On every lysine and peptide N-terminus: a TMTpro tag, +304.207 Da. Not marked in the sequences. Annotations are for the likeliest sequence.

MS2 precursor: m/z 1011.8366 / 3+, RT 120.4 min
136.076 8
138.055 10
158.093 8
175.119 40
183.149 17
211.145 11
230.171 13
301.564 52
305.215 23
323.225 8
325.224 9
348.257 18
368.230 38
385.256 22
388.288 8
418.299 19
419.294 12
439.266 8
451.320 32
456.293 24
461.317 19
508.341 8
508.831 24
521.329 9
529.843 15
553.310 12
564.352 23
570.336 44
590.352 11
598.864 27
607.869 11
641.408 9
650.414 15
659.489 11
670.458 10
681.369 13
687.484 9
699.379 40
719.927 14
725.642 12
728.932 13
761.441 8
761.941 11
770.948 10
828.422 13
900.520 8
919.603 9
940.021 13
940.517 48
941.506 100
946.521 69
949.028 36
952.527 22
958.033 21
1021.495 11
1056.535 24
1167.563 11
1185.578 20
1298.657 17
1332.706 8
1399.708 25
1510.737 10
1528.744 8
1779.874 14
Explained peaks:
y1 +R: 175.12
y3 +PL: 385.26
y4 +A: 456.29
y5 +N: 570.34
y6 +E: 699.38
y7 +E: 828.42
y8 +I: 941.51
y9 +D: 1056.54
y10 +E: 1185.58
y11 +L: 1298.66
b1 +R: 461.32
b3 +LI: 687.48
b6^2 +SQR: 529.84
y1-17: 158.09
y3-17: 368.23
y4-17: 439.27
y5-17: 553.31
y6-18: 681.37
y10-18: 1167.56
y13-98: 1510.74
b3-17: 670.46
b6-17^2: 521.33
b7-98^2: 564.35
b8-98^2: 607.87
b10-98^2: 728.93
a3: 659.49
internal-PL-28: 183.15
internal-PL: 211.15
whole tag: 305.22
Putative IDs:
* RLISQRS[Phospho]SLET[Phospho]LEDIEENAPLR | leaning
* RLISQRS[Phospho]S[Phospho]LETLEDIEENAPLR | doubtful
* RLISQRSS[Phospho]LET[Phospho]LEDIEENAPLR | doubtful
Source protein: CDK5 and ABL1 enzyme substrate 1 (Cables1, Q9ESJ1)
Residues: 245-266
Precursor neutral mass: 3032.488 Da

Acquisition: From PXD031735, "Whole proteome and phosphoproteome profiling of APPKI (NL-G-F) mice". This sample is of Mus musculus origin. Recorded for this sample: material: brain. For digestion, trypsin was used. Fragmentation: HCD; instrument: Q Exactive HF.